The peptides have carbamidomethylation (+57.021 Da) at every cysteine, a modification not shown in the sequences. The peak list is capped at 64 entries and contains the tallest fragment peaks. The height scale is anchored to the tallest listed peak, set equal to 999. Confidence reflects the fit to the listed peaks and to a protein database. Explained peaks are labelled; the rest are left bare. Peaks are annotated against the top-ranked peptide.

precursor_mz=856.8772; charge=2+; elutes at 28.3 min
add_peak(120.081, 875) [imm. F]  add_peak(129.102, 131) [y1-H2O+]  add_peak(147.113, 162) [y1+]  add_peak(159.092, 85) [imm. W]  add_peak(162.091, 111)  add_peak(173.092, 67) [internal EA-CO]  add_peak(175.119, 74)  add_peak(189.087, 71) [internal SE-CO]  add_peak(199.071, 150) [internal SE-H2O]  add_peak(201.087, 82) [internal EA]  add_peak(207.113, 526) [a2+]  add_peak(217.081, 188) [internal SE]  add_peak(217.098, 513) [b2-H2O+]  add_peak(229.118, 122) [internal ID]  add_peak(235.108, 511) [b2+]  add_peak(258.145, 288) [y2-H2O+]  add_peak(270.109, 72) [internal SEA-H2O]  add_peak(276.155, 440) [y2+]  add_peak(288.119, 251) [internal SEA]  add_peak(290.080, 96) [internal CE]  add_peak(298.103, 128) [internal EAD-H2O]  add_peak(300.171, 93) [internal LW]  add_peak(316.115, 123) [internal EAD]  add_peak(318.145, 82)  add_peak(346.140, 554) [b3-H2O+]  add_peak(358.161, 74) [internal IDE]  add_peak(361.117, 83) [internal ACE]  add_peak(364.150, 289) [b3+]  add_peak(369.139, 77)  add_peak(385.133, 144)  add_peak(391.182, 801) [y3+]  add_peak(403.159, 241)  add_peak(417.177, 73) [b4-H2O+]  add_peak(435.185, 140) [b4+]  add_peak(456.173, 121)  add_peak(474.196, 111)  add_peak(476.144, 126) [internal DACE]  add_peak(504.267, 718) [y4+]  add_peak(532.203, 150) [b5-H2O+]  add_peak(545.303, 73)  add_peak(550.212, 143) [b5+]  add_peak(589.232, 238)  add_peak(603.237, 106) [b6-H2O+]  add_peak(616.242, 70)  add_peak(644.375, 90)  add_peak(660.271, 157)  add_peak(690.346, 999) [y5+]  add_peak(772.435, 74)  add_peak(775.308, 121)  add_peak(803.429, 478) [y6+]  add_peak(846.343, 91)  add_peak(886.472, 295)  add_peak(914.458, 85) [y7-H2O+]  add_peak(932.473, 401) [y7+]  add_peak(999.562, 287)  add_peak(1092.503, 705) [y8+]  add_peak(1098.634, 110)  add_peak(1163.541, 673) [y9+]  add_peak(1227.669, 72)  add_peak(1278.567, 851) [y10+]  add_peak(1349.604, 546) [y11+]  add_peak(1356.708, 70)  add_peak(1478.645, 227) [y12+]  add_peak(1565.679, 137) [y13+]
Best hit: FSEADACELWIDEK (secure)
Mods: only the fixed ones | Theoretical neutral mass: 1711.7400 Da | Mass error: -0.1 ppm | Bonds covered: 13 of 13 | Protein's organism: Homo sapiens

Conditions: The sample is from Homo sapiens. Experimental condition: run type: fraction series; strain: Hep3B; material: cells; health: hepatocellular carcinoma; method: Q Exactive, data-dependent LC-MS/MS; fraction: fraction 21. Peptide fragmentation: HCD.